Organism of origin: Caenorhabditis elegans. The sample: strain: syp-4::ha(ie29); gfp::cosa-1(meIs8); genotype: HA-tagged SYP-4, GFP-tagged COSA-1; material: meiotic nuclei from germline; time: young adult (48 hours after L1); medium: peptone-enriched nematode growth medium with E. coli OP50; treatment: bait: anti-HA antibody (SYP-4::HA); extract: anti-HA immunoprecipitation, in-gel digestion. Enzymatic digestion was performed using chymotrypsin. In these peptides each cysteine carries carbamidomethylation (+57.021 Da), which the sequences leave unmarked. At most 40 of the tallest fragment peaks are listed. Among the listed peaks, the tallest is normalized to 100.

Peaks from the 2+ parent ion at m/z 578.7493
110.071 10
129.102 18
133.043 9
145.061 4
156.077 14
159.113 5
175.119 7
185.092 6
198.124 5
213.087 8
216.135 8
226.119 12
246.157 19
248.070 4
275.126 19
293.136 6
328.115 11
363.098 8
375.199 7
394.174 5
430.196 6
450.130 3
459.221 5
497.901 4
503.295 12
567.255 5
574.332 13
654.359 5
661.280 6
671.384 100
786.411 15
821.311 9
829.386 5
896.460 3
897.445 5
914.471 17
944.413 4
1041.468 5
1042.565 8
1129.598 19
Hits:
- DPDYVHHHH [near certain, 99%]
Modifications: none
Chemical formula: C51H65N17O15
Calculated monoisotopic mass: 1155.4846 Da
Precursor mass error: -0.5 ppm
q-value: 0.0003
Source protein: NADH dehydrogenase [ubiquinone] 1 alpha subcomplex subunit 10, mitochondrial (nuo-4, Q21233)
Neutral mass: 1155.484 Da
Order taken from the database: Y4-V5
Ions assigned: 110.071: Imm-H | 156.077: y(1) | 185.092: a(2) | 213.087: b(2) | 275.126: y(2)-H2O | 293.136: y(2) | 328.115: b(3) | 430.196: y(3) | 567.255: y(4) | 829.386: y(6) | 944.413: y(7) | 1041.468: y(8)